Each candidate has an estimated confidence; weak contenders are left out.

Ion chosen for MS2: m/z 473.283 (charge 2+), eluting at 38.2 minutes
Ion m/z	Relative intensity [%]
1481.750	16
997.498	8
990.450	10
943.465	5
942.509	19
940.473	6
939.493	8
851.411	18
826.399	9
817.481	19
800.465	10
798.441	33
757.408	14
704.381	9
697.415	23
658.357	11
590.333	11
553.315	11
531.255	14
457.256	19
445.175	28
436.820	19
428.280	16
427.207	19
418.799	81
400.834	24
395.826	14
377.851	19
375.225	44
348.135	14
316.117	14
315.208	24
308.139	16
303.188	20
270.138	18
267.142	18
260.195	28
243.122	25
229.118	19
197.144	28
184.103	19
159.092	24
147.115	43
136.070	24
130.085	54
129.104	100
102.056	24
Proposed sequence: KLTLDDLK
Match probability: 99%
Alternative assignments: n/a
PTMs: none; Monoisotopic mass: 944.5542 Da; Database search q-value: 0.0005; From protein: Pyruvate dehydrogenase E1 component (aceE, Q8NNF6); Protein positions: 435-442; Neutral mass: 944.551 Da; Order not fixed by the main ion series: T3-D5
Peak annotations: 129.104 y(1)-H2O, 130.085 y(1)-NH3, 147.115 y(1), 260.195 y(2), 375.225 y(3), 704.381 y(6), 817.481 y(7)

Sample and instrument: The origin of the sample is Corynebacterium glutamicum ATCC 13032. Experimental condition: strain: ATCC 13032; genotype: wild type; material: cells; medium: glucose minimal medium; time: late exponential phase; treatment: regular iron; dose: 36 µM iron. Proteins were cut into peptides with trypsin. Instrument used: TripleTOF 6600.